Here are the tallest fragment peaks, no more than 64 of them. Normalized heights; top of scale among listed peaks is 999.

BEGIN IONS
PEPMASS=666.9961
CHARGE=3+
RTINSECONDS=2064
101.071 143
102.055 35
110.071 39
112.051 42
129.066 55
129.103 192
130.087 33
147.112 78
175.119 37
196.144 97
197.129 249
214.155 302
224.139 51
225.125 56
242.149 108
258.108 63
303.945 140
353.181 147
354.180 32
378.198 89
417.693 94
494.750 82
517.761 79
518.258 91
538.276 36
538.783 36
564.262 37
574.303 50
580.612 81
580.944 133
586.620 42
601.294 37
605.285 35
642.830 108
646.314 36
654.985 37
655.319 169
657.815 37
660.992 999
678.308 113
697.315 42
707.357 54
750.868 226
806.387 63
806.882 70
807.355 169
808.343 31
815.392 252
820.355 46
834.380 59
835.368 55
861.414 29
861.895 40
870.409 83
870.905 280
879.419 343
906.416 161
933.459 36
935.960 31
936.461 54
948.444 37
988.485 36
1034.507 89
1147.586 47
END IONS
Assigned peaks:
y1 147.112
y4 378.198
y6 564.262
y7 678.308
y8 807.355
y9 906.416
y10 1034.507
y10++ 517.761
y11 1147.586
y11++ 574.303
y12++ 642.830
y13++ 707.357
y14++ 750.868
y15++ 815.392
y16++ 879.419
y17++ 935.960
b2 242.149
y1-H2O 129.103
y1-NH3 130.087
y15-H2O++ 806.387
y15-NH3++ 806.882
y16-H2O++ 870.409
y16-NH3++ 870.905
b2-H2O 224.139
b2-NH3 225.125
b3-NH3 353.181
b6-H2O 697.315
b7-H2O 834.380
b7-NH3 835.368
b7-H2O++ 417.693
b8-NH3 948.444
b9-H2O++ 538.276
a1 101.071
a2 214.155
precursor-H2O+++ 660.992
internal-QE 258.108
E immonium 102.055
H immonium 110.071
y10++ isotope 518.258
b9-H2O++ isotope 538.783
y17++ isotope 936.461
Peptide: QIQESEHIKVENGESGSK - near certain
Mods: none | Molecular formula: C82H135N25O33 | Precursor mass error: +0.5 ppm | Intensity explained: 77% | Cleavages seen: 14 of 17 | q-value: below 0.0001

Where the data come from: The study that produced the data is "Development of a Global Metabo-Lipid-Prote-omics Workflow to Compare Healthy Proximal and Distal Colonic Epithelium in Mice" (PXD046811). Sample from Mus musculus. The sample: genotype: wild type; health: healthy. Digestion protease: trypsin. Which instrument and fragmentation? Q Exactive HF-X and HCD.